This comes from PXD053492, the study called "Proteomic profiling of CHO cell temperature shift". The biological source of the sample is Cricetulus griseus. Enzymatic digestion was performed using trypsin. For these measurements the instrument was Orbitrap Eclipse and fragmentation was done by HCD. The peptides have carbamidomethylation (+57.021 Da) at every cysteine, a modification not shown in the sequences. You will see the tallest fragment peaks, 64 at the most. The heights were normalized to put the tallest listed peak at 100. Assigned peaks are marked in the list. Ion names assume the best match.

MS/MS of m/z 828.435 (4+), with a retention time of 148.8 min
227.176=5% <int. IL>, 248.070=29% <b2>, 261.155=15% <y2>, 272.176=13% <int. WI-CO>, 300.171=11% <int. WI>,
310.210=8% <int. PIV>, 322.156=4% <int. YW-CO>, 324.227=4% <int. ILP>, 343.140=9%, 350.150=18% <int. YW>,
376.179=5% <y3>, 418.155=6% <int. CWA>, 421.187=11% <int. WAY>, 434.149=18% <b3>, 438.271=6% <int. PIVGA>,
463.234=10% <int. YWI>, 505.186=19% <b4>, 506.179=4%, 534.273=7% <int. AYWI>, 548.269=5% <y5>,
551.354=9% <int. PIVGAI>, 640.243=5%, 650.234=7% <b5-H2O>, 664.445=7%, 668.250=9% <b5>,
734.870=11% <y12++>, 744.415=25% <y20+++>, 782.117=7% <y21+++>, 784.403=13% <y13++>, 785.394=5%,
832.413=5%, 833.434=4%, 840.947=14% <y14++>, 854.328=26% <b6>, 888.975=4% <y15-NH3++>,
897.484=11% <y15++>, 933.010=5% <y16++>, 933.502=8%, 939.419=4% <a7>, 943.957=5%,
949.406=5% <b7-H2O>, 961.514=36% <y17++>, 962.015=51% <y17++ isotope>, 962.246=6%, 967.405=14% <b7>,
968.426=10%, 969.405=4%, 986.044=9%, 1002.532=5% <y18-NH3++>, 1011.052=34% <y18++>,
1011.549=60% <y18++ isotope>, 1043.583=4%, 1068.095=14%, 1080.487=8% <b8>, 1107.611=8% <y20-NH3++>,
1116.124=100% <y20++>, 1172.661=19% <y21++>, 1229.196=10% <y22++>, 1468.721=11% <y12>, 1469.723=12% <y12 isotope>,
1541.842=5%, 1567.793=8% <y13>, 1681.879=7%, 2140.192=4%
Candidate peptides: {"SCWAYWILPIVGAILVGFLYRHFTADNK": 0.99}
PTMs: only the fixed ones | Monoisotopic mass: 3309.7161 Da | Share of listed intensity explained: 86% | Cleavages seen: 17 of 27 | Protein: Cytochrome b5 type B (LOC113836502, A0A8C2LQD7) | Residues: 118-145